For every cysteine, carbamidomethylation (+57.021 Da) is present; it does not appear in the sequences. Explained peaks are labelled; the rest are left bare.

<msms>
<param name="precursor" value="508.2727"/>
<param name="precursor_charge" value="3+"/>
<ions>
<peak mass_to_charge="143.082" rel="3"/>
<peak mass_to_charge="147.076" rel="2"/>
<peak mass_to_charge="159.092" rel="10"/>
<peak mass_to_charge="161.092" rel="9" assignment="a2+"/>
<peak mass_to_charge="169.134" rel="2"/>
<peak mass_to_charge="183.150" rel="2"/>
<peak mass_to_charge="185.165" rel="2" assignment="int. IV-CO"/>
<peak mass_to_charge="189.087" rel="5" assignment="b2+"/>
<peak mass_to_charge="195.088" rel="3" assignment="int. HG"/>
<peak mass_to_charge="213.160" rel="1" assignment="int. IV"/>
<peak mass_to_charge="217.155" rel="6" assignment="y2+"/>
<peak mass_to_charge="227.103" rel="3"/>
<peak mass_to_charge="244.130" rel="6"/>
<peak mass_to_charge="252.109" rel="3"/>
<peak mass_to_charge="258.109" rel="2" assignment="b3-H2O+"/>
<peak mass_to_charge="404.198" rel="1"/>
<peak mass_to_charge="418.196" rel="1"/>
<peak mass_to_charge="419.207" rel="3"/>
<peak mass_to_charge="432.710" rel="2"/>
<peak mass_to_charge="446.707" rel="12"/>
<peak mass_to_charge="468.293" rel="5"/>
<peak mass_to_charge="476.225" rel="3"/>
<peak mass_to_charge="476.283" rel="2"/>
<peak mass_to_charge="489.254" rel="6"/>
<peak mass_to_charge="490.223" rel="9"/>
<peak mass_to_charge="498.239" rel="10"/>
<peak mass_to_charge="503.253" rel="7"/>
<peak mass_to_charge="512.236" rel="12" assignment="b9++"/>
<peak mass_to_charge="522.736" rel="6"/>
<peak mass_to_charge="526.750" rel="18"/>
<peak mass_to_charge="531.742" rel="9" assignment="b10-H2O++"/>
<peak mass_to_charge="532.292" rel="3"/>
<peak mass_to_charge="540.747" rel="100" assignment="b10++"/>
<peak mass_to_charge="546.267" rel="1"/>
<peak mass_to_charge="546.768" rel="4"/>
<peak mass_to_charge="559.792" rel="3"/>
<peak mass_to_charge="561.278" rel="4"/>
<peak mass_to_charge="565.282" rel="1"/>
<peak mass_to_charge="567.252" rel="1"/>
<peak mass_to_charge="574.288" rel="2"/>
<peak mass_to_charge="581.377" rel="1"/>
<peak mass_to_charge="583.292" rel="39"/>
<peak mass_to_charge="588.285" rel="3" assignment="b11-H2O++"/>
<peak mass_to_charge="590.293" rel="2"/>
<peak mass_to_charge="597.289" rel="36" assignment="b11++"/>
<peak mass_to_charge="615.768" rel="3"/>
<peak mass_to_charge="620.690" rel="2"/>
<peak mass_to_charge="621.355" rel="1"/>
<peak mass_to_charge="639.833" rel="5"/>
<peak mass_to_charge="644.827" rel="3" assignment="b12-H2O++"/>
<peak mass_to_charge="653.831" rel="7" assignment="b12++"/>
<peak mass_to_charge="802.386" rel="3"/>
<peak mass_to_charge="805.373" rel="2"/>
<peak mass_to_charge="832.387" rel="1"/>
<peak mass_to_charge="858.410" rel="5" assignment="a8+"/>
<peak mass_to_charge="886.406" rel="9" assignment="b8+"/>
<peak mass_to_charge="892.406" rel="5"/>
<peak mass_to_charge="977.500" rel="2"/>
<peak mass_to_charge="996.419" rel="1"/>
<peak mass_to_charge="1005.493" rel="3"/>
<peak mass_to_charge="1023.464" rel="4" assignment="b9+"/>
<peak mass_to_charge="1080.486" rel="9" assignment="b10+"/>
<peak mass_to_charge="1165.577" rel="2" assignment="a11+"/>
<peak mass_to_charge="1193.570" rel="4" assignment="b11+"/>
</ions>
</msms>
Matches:
  TSSYYRGAHGIIVV (very likely)
Molecular formula: C69H107N19O20 | Precursor error: +1.5 ppm | Matched intensity: 53% | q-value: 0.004

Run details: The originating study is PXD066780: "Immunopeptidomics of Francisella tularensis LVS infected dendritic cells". There was no protease digestion in this experiment. MS used: Q Exactive.